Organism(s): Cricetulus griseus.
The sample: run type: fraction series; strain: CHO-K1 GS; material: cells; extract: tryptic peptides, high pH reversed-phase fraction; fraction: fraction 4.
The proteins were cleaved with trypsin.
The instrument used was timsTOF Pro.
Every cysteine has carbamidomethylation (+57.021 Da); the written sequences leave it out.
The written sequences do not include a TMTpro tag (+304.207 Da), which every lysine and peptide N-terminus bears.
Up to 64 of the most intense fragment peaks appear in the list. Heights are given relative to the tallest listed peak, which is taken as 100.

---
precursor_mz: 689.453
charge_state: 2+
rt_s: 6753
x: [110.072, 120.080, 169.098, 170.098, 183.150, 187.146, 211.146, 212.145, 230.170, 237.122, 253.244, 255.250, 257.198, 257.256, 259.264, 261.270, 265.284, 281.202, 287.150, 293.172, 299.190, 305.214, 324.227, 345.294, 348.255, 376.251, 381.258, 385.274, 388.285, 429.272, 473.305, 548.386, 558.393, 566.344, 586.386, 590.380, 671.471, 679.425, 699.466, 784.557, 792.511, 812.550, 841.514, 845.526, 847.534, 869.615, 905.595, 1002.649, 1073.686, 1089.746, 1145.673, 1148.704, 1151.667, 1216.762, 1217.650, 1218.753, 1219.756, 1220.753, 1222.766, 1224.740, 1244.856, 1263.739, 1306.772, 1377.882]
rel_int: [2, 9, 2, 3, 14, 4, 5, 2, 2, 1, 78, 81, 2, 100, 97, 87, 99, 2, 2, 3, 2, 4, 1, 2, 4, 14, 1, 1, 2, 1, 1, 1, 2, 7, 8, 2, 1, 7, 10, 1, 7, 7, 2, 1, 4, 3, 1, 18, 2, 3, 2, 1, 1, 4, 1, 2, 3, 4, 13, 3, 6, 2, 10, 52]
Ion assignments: 566.34 [y2], 679.43 [y3], 792.51 [y4], 905.60 [y5], 1002.65 [y6], 376.25 [b1], 473.31 [b2], 586.39 [b3], 699.47 [b4], 812.55 [b5], 1244.86 [b6], 348.26 [a1], 558.39 [a3], 671.47 [a4], 784.56 [a5], 1377.88 [p], 305.21 [cleaved tag]
Possible peptides:
1) APLLLKD (prob. 90%)
Modifications: only the fixed ones | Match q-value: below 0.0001 | Measured neutral mass: 1376.891 Da